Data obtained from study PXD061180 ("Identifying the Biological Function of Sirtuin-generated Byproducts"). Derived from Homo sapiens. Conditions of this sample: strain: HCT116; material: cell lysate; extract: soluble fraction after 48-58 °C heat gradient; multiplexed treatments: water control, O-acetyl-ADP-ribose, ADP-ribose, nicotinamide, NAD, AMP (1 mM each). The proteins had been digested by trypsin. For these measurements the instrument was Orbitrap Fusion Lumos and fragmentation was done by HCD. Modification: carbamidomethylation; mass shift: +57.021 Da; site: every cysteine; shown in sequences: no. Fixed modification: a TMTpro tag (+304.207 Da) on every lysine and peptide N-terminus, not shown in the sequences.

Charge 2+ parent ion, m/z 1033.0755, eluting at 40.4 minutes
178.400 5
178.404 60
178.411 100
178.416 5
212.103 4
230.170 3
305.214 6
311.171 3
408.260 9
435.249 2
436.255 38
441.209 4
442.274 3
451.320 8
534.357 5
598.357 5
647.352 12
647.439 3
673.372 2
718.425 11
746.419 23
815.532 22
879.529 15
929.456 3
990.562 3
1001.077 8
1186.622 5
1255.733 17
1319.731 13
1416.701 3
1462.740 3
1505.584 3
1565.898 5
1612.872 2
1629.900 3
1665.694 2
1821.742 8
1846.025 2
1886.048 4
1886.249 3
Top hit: MPNVPNTQPAIM[Oxidation]K [0.99]
Modifications: oxidation on M12; Elemental formula: C78[13C]14H155N19[15N]4O25S2; Matched intensity: 51%; Protein match: Secretory carrier-associated membrane protein 1 (SCAMP1, O15126); Location: 53-65; Organism: Homo sapiens; Measured neutral mass: 2064.136 Da; Residues the ladder does not order: P2-N3, P5-Q8, P9-I11
Fragment annotation:
451.320  y1
598.357  y2
879.529  y5
1319.731  y9
1629.900  y12
436.255  b1
647.352  b3
746.419  b4
1186.622  b8
534.357  y2-CH4SO
647.439  y3-CH4SO
815.532  y5-CH4SO
990.562  y6-NH3
1255.733  y9-CH4SO
1565.898  y12-CH4SO
1612.872  y12-NH3
408.260  a1
718.425  a4
1001.077  precursor-CH4SO 2+
311.171  int. PNV
441.209  int. PNTQ
305.214  whole tag